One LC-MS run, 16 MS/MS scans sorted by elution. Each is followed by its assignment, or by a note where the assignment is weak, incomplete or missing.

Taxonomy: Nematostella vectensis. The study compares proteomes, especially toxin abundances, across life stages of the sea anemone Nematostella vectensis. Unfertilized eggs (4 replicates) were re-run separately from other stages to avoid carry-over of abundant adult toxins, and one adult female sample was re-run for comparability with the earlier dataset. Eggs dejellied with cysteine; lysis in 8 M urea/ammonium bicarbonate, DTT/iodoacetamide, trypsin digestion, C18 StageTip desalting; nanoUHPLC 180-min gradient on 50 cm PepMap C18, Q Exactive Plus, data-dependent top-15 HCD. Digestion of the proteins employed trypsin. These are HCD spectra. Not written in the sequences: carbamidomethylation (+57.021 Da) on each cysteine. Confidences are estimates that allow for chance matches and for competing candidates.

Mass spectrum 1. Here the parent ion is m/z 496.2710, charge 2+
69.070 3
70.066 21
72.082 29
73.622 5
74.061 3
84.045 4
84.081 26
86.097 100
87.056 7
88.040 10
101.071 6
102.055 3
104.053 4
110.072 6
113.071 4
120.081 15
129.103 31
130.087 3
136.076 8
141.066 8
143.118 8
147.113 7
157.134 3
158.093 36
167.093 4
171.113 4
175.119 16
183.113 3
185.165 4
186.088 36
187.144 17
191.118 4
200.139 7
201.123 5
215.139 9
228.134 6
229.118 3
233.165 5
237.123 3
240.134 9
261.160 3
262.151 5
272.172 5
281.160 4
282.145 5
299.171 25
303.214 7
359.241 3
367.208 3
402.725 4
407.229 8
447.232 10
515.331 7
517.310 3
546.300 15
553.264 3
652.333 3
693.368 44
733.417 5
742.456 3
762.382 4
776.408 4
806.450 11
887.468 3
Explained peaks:
175.119: y1
262.151: y2
447.232: y4
546.300: y5
693.368: y6
806.450: y7
186.088: b2
299.171: b3
281.160: b3-H2O
282.145: b3-NH3
87.056: a1
158.093: a2
233.165: IF-CO internal
261.160: IF internal
72.082: Imm-V
86.097: Imm-L/I
120.081: Imm-F
Call: NAIFVNASR
Confidence in the match: 0.99
Also possible: none close
Taxon: Nematostella vectensis
Residues whose order the peaks leave open: N1-A2, N6-A7

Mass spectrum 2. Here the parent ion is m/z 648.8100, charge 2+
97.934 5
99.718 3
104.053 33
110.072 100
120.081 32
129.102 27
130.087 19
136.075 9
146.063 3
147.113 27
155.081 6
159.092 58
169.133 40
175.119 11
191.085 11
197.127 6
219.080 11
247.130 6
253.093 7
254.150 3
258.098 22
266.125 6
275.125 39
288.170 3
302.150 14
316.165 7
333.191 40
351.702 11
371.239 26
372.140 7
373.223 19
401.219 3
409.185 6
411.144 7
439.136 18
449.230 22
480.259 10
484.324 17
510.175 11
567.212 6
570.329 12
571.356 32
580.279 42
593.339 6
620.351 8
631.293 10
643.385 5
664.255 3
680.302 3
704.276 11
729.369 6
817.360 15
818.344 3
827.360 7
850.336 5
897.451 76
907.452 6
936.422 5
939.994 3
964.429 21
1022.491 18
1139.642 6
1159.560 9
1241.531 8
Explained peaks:
147.113: y1
333.191: y2
480.259: y3
593.339: y4
907.452: y7
1022.491: y8
1159.560: y9
580.279: y9²⁺
275.125: b2
704.276: b6
817.360: b7
409.185: b7²⁺
964.429: b8
129.102: y1-H2O
130.087: y1-NH3
316.165: y2-NH3
372.140: b3-H2O
247.130: a2
253.093: HD internal
110.072: Imm-H
120.081: Imm-F
159.092: Imm-W
Call: HHDNAELFWK
Confidence in the match: 0.99
Also possible: none close
Taxon: Nematostella vectensis
Residues whose order the peaks leave open: N4-E6

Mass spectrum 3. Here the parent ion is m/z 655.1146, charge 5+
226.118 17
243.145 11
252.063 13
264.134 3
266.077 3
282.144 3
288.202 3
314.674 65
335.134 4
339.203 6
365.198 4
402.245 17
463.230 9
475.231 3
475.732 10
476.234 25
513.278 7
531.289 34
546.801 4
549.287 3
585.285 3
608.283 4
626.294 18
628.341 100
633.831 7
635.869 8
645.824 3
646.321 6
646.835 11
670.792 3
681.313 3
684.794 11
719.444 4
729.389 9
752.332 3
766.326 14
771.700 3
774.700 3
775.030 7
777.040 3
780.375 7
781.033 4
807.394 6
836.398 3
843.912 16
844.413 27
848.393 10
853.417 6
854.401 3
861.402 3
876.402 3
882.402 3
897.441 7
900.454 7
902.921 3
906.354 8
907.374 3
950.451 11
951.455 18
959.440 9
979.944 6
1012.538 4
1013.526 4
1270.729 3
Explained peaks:
288.202: y2
402.245: y3
531.289: y4
628.341: y5
314.674: y5²⁺
729.389: y6
365.198: y6²⁺
844.413: y7
335.134: b3
463.230: b4
626.294: b5
684.794: b11²⁺
766.326: b12²⁺
979.944: b16²⁺
848.393: b22³⁺
513.278: y4-H2O
897.441: y8-H2O
549.287: y10-H2O²⁺
608.283: b5-H2O
243.145: NK internal
585.285: PTTVAD internal
Call: GYNKYPYCNAHYPTTKPTTVADTPENLR
Confidence in the match: 0.90
Also possible: none close
Residues whose order the peaks leave open: G1-N3, P6-H11, P13-K16, P17-A21, L27-R28

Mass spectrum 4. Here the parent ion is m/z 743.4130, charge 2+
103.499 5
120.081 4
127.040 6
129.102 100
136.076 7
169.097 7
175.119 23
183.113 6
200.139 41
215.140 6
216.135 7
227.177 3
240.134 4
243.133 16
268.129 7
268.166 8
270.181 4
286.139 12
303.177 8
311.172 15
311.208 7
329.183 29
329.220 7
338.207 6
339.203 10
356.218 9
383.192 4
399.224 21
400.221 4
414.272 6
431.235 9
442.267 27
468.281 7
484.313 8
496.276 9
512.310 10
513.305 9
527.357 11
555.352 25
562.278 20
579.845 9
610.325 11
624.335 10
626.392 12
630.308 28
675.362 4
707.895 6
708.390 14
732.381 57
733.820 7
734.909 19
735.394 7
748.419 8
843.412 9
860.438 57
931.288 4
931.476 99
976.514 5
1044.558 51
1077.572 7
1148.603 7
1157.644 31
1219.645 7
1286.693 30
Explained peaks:
175.119: y1
303.177: y2
431.235: y3
562.278: y4
675.362: y5
732.381: y6
860.438: y7
931.476: y8
1044.558: y9
1157.644: y10
1286.693: y11
707.895: y12²⁺
200.139: b2
329.183: b3
442.267: b4
555.352: b5
626.392: b6
843.412: y7-NH3
183.113: b2-NH3
311.172: b3-H2O
414.272: a4
527.357: a5
734.909: precursor-NH3²⁺
215.140: EL-CO internal
227.177: LL internal
243.133: EL internal
338.207: ELL-H2O internal
356.218: ELL internal
484.313: KELL internal
Call: AKELLAQGLMQQR
Confidence in the match: 0.99
Also possible: none close
Taxon: Nematostella vectensis
Residues whose order the peaks leave open: none

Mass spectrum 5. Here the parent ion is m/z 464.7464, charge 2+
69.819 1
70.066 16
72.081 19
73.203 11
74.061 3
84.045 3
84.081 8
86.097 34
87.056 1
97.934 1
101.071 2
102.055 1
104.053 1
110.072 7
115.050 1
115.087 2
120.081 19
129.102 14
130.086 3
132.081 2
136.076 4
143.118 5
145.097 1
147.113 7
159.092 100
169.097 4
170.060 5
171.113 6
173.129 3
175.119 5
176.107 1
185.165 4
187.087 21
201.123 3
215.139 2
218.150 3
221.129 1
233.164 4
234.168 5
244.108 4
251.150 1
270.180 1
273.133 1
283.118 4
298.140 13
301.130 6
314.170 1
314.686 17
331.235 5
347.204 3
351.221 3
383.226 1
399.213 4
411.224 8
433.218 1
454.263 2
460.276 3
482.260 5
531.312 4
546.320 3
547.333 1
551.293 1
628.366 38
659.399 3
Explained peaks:
147.113: y1
218.150: y2
331.235: y3
460.276: y4
531.312: y5
628.366: y6
314.686: y6²⁺
115.050: b2
301.130: b3
129.102: y1-H2O
130.086: y1-NH3
201.123: y2-NH3
399.213: y7-NH3²⁺
283.118: b3-H2O
87.056: a2
273.133: a3
169.097: PA internal
244.108: GW internal
298.140: PAE internal
314.170: AEL internal
411.224: PAEL internal
482.260: PAELA internal
70.066: Imm-P
84.045: Imm-E-H2O
84.081: Imm-K-NH3
86.097: Imm-L/I
102.055: Imm-E
159.092: Imm-W
Call: GGWPAELAK
Confidence in the match: 0.99
Also possible: none close
Taxon: Nematostella vectensis
Residues whose order the peaks leave open: none

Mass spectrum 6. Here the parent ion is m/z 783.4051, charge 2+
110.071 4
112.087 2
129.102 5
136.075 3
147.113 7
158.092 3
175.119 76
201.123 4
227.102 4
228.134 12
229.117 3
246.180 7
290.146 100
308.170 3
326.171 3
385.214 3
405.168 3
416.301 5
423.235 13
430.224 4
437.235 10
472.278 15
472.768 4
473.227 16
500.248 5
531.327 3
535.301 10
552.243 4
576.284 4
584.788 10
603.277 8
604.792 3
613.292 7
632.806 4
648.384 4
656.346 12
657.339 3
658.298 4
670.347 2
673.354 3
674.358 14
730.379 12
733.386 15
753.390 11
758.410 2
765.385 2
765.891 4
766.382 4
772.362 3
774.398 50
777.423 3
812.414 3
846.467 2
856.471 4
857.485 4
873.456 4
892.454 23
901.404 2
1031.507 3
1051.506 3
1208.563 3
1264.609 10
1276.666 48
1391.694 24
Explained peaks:
175.119: y1
290.146: y2
405.168: y3
674.358: y5
1031.507: y8
584.788: y9²⁺
613.292: y10²⁺
228.134: b3
535.301: b6
648.384: b7
777.423: b8
892.454: b9
1276.666: b12
1391.694: b13
158.092: y1-NH3
656.346: y5-H2O
657.339: y5-NH3
772.362: y6-NH3
901.404: y7-NH3
576.284: y9-NH3²⁺
1208.563: y10-NH3
604.792: y10-NH3²⁺
774.398: precursor-H2O²⁺
201.123: DL-CO internal
229.117: DL internal
308.170: LGH internal
500.248: DLRD internal
110.071: Imm-H
112.087: Imm-R-NH3
Call: AGVLGHLEDLRDDR
Confidence in the match: 0.99
Also possible: none close
Taxon: Nematostella vectensis
Residues whose order the peaks leave open: A1-V3, L10-R11

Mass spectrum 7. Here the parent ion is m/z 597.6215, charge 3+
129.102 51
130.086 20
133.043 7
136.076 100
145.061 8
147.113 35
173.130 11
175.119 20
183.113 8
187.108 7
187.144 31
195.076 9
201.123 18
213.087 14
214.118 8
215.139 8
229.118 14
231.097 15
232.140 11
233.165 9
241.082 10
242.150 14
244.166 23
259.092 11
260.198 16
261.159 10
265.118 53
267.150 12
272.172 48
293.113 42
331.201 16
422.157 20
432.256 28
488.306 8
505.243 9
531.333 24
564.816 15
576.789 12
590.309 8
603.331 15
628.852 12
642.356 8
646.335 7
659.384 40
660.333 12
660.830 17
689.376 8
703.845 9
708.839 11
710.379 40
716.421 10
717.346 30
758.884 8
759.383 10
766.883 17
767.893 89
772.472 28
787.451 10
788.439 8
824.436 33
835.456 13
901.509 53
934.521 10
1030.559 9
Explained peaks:
147.113: y1
260.198: y2
488.306: y4
603.331: y5
716.421: y6
787.451: y7
1030.559: y9
660.333: y11²⁺
717.346: y12²⁺
766.883: y13²⁺
259.092: b2
129.102: y1-H2O
130.086: y1-NH3
708.839: y12-NH3²⁺
241.082: b2-H2O
231.097: a2
133.043: Imm-C(cam)
660.830: y11²⁺+i
Call: EEVNCEDKAIDEVIK
Confidence in the match: 0.99
Also possible: none close
Taxon: Nematostella vectensis
Residues whose order the peaks leave open: C5-E6, D7-K8, E12-V13

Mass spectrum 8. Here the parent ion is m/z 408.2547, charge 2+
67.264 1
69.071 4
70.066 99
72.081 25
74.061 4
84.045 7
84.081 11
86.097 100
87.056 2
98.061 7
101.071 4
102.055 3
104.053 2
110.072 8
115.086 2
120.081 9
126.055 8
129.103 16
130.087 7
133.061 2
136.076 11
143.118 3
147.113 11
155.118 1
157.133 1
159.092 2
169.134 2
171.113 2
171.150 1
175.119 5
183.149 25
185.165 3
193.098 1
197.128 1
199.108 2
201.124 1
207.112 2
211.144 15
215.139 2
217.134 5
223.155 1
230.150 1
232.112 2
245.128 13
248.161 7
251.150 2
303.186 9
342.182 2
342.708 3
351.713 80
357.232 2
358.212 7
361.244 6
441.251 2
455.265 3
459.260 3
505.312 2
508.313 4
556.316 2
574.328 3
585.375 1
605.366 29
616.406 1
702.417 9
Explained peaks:
147.113: y1
248.161: y2
361.244: y3
508.313: y4
605.366: y5
303.186: y5²⁺
702.417: y6
351.713: y6²⁺
211.144: b2
455.265: b4
129.103: y1-H2O
130.087: y1-NH3
230.150: y2-H2O
342.708: y6-H2O²⁺
183.149: a2
197.128: LT-H2O internal
215.139: LT internal
217.134: PF-CO internal
245.128: PF internal
342.182: PPF internal
358.212: PFL internal
459.260: PFLT internal
556.316: PPFLT internal
70.066: Imm-P
74.061: Imm-T
84.081: Imm-K-NH3
86.097: Imm-L/I
120.081: Imm-F
Call: IPPFLTK
Confidence in the match: 0.99
Also possible: none close
Residues whose order the peaks leave open: none

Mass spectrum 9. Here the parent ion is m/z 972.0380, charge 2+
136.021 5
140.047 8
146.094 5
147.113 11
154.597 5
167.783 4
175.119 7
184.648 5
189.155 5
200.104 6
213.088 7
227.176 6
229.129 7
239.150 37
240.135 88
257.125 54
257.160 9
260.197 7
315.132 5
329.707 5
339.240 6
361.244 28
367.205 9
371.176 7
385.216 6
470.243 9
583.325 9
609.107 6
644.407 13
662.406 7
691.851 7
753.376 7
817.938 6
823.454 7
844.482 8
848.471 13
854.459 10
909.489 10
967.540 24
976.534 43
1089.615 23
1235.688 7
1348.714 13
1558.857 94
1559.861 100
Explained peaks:
147.113: y1
260.197: y2
361.244: y3
662.406: y6
848.471: y8
976.534: y10
1089.615: y11
1348.714: y13
1558.857: y15
257.125: b3
385.216: b4
854.459: b8
967.540: b9
367.205: b4-H2O
229.129: a3
200.104: AQ internal
257.160: QK internal
315.132: GAGE internal
339.240: KPL internal
371.176: PLC internal
470.243: PLCV internal
583.325: PLCVI internal
1559.861: y15+i
Call: GAQKPLCVIGAGETTVTIK
Confidence in the match: 0.99
Also possible: none close
Taxon: Nematostella vectensis
Residues whose order the peaks leave open: G1-Q3, P5-L6, C7-V8, G10-A11, G12-E13, T14-V16

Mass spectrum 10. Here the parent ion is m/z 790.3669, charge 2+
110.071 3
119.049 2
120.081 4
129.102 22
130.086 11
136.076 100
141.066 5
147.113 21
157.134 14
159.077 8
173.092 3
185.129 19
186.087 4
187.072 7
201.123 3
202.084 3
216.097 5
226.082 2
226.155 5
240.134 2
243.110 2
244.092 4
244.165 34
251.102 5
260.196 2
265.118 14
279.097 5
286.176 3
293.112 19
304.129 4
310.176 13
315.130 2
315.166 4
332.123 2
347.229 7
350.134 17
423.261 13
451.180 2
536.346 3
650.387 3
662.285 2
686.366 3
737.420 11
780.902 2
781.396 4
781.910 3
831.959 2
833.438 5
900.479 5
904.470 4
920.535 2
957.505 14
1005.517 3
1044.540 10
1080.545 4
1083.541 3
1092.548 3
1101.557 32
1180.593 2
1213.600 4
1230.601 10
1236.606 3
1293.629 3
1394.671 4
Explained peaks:
147.113: y1
347.229: y3
1101.557: y10
1230.601: y11
187.072: b2
350.134: b3
129.102: y1-H2O
130.086: y1-NH3
1083.541: y10-H2O
332.123: b3-H2O
159.077: a2
201.123: IS internal
216.097: QS internal
244.092: DQ internal
251.102: DY-CO internal
265.118: YE-CO internal
279.097: DY internal
293.112: YE internal
110.071: Imm-H
136.076: Imm-Y
Call: ADYEISHDQSSTVK
Confidence in the match: 0.90
Also possible: none close
Taxon: Nematostella vectensis
Residues whose order the peaks leave open: A1-D2, I5-S11, T12-V13

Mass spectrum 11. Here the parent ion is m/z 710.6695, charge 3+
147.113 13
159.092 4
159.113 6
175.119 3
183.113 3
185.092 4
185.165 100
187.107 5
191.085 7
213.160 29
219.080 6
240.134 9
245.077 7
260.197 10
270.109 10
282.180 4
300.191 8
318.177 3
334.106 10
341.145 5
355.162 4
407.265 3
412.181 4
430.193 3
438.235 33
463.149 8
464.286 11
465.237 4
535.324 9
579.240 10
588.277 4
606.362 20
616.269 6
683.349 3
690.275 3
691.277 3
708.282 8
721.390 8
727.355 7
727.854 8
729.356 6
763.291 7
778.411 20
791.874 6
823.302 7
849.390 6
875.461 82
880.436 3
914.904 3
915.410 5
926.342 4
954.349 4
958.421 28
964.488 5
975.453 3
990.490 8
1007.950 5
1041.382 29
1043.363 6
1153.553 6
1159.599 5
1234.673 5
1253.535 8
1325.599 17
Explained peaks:
147.113: y1
318.177: y3
465.237: y4
964.488: y9
1253.535: b12
187.107: y2-NH3
183.113: b2-H2O
Call: LSDAAQFTCTASNGLQFNGK
Confidence in the match: 0.90
Also possible: none close
Taxon: Nematostella vectensis
Residues whose order the peaks leave open: L1-A11, N13-Q16, N18-G19

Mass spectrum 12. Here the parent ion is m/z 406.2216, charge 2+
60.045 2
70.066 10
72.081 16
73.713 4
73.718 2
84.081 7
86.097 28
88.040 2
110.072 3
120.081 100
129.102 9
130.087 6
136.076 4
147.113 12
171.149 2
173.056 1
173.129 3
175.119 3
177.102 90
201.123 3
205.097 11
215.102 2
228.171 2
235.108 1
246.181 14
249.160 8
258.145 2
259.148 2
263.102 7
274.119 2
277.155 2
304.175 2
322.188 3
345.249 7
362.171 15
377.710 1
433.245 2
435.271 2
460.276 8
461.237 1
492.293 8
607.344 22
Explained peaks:
147.113: y1
246.181: y2
345.249: y3
460.276: y4
607.344: y5
304.175: y5²⁺
377.710: y6²⁺
205.097: b2
129.102: y1-H2O
130.087: y1-NH3
228.171: y2-H2O
177.102: a2
215.102: DV internal
235.108: FD-CO internal
263.102: FD internal
362.171: FDV internal
461.237: FDVV internal
72.081: Imm-V
84.081: Imm-K-NH3
88.040: Imm-D
120.081: Imm-F
Call: GFFDVVK
Confidence in the match: 0.99
Also possible: none close
Taxon: Nematostella vectensis
Residues whose order the peaks leave open: none

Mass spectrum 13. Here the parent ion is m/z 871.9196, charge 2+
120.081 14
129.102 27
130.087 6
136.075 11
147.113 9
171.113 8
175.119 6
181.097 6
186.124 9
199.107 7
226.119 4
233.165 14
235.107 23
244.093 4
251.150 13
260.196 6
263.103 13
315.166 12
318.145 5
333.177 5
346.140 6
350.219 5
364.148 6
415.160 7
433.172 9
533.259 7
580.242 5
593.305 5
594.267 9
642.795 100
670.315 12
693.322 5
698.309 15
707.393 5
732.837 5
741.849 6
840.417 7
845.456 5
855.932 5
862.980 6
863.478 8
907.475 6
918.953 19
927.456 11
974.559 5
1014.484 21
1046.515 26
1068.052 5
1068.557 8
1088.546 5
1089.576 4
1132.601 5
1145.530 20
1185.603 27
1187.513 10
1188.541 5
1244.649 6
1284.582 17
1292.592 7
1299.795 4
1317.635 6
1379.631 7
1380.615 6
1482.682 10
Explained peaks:
175.119: y1
594.267: y9²⁺
1284.582: y10
642.795: y10²⁺
693.322: y11²⁺
1482.682: y12
741.849: y12²⁺
732.837: y12-H2O²⁺
233.165: a2
120.081: Imm-F
136.075: Imm-Y
Call: FIPTPPFSHYMYSR
Confidence in the match: 0.90
Also possible: none close
Taxon: Nematostella vectensis
Residues whose order the peaks leave open: F1-I2, P6-S13

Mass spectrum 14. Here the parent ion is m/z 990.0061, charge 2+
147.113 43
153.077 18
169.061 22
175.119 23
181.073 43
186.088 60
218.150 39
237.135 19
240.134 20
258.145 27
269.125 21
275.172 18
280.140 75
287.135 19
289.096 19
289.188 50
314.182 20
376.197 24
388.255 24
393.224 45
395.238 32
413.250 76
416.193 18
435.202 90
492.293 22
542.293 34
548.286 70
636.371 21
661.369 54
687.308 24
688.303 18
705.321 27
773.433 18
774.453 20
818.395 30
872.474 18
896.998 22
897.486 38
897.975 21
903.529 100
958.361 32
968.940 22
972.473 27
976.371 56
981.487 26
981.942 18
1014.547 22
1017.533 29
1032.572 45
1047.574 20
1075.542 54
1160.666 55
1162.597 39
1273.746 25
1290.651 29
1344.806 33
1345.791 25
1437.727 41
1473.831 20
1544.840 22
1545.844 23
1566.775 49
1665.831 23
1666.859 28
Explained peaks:
147.113: y1
275.172: y2
435.202: y3
548.286: y4
661.369: y5
774.453: y6
1047.574: y8
1162.597: y9
1290.651: y10
1437.727: y11
1566.775: y12
1665.831: y13
186.088: b2
314.182: b3
413.250: b4
542.293: b5
258.145: y2-NH3
169.061: b2-NH3
395.238: b4-H2O
981.487: precursor-NH3²⁺
Call: GQKVEFQDCLLLLCQK
Confidence in the match: 0.99
Also possible: none close
Taxon: Nematostella vectensis
Residues whose order the peaks leave open: G1-Q2, C9-L10

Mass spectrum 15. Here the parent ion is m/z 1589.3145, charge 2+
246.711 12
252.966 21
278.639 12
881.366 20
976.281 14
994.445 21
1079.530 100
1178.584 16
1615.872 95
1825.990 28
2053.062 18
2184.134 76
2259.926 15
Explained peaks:
1079.530: y10
1178.584: y11
1615.872: y15
1825.990: y17
2184.134: y20
881.366: b8
994.445: b9
Call: YGITDEMALPFNPIPIINVPGYGDLCAVK
Confidence in the match: 0.60
Also possible: none close

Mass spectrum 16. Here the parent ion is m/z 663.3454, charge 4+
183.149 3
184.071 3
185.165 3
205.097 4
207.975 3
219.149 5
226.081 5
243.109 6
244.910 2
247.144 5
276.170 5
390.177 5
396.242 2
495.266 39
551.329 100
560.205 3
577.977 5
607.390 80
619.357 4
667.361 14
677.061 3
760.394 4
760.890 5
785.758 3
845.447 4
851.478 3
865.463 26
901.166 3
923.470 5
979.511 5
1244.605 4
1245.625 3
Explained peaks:
667.361: y5
851.478: y7
1244.605: y10
760.394: y12²⁺
865.463: y14²⁺
979.511: y16²⁺
205.097: b2
760.890: b13-NH3²⁺
Call: GFNQFVLDPIFKMFDAIMNFKK
Confidence in the match: 0.90
Also possible: none close
Taxon: Nematostella vectensis
Residues whose order the peaks leave open: G1-F2, N3-V6, L7-D8, P9-I10, F11-K12, M13-D15, A16-I17, M18-K22